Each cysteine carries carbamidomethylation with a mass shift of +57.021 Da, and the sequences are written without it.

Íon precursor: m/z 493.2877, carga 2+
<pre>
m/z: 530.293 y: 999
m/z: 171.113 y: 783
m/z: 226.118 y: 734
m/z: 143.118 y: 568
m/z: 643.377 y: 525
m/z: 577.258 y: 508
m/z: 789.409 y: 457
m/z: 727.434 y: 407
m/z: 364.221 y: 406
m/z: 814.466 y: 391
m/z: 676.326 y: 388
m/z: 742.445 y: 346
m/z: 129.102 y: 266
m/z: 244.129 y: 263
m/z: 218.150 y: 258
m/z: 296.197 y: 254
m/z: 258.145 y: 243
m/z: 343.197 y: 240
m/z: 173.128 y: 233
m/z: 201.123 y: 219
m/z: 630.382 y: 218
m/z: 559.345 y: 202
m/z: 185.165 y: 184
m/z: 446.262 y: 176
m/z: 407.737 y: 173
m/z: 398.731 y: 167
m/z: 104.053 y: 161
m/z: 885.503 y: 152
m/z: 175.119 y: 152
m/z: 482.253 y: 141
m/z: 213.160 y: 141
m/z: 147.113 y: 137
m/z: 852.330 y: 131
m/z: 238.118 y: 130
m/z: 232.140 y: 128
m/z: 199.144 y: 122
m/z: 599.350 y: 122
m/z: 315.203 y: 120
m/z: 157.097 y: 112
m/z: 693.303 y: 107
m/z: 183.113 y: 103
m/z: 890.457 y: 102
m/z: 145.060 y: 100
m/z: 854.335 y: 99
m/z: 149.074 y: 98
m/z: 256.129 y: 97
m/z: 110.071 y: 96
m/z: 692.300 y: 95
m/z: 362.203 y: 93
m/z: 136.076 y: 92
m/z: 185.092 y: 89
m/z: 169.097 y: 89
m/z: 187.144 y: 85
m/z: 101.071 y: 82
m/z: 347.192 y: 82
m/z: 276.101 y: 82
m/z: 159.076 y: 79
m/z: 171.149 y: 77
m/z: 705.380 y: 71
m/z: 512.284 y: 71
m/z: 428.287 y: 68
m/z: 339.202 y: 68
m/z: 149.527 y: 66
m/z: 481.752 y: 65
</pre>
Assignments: y1 +K = 147.11 | y4 +GTG = 362.20 | y6 +PA = 530.29 | y7 +L = 643.38 | y8 +V = 742.45 | b2 +GS = 145.06 | b3 +V = 244.13 | b4 +V = 343.20 | y1-H2O = 129.10 | y6-H2O = 512.28 | b3-H2O = 226.12 | a4 = 315.20 | LPAG internal = 339.20
Proposed peptide: GSVVLPAGTGK
ID confidence: 0.95
Modified residues: none; Mass error: +0.5 ppm; Share of listed intensity explained: 29%; Bond coverage: 6 of 10; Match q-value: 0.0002; Residues whose order the peaks leave open: G1-S2, P6-A7, G8-G10
Looks chimeric with: VASPAIVEAK/2 at m/z 492.79, with b2 = 171.11 | y2 = 218.15 | b3 = 258.15 | y3 = 347.19 | y4 = 446.26 | y5 = 559.35 | y6 = 630.38 | y7 = 727.43 | y8 = 814.47 | y9 = 885.50

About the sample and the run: Enzymatic digestion was performed using trypsin. Precursors were fragmented using HCD; instrument: Orbitrap Fusion.